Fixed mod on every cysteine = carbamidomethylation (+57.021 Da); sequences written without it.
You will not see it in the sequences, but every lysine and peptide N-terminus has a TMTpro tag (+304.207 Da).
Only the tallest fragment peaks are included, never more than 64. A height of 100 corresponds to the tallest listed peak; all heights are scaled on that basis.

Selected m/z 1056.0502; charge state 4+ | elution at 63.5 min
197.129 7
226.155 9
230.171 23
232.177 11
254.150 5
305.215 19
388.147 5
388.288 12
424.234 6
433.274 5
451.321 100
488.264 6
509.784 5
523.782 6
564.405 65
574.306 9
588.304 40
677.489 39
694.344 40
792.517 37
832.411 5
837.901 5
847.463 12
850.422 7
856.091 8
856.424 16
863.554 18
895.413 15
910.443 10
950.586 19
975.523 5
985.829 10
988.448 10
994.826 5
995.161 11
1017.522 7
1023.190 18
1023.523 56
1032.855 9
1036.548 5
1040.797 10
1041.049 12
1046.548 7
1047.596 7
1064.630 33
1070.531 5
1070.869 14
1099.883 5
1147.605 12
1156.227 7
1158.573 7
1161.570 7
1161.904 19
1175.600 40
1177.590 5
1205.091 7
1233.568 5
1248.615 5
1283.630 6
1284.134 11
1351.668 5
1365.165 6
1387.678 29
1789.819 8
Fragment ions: 451.321 is y1 +K, 564.405 is y2 +L, 677.489 is y3 +L, 792.517 is y4 +D, 863.554 is y5 +A, 950.586 is y6 +S, 1064.630 is y7 +N, 433.274 is b1 +Q, 847.463 is b4 +REE, 424.234 is b4++, 975.523 is b5 +Q, 488.264 is b5++, 1046.548 is b6 +A, 523.782 is b6++, 1175.600 is b7 +E, 588.304 is b7++, 1387.678 is b9 +PD, 694.344 is b9++, 837.901 is b12++ +GTE, 1047.596 is y7-NH3, 1158.573 is b7-NH3, 1147.605 is a7, 388.147 is internal NSAD, 305.215 is tag ion
Putative peptide: QREEQAEPDGTEEADKSAYLMGLNSADLLK (prob. 90%)
Modified residues: only the fixed ones
Mass error: -0.3 ppm
Backbone bonds with an ion: 14 of 29
Protein: Myosin-7 (Myh7, Q91Z83)
Species: Mus musculus
Observed mass: 4220.172 Da

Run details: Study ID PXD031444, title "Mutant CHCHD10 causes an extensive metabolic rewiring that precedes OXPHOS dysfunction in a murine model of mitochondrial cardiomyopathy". The sample comes from Mus musculus. Recorded for this sample: material: heart. Peptides were generated by digestion with trypsin. Which instrument and fragmentation? Orbitrap Fusion Lumos and HCD.